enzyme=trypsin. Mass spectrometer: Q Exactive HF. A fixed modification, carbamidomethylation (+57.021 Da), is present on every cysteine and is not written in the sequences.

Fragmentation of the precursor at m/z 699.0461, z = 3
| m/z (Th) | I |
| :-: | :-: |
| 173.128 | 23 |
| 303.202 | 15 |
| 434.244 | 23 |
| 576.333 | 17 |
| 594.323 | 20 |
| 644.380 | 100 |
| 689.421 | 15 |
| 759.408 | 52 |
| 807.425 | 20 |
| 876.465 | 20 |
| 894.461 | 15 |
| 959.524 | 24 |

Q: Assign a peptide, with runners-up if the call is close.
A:
- TLEHLNVSLETVDPIMGVK - 90%

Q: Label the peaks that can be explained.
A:
644.380,y(6)
759.408,y(7)
959.524,y(9)
434.244,y(4)
807.425,b(7)
594.323,b(5)
876.465,y(16)++
894.461,b(8)
303.202,y(3)

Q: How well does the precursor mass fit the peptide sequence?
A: Referenced to the computed m/z of 699.0416, the error is +6.4 ppm.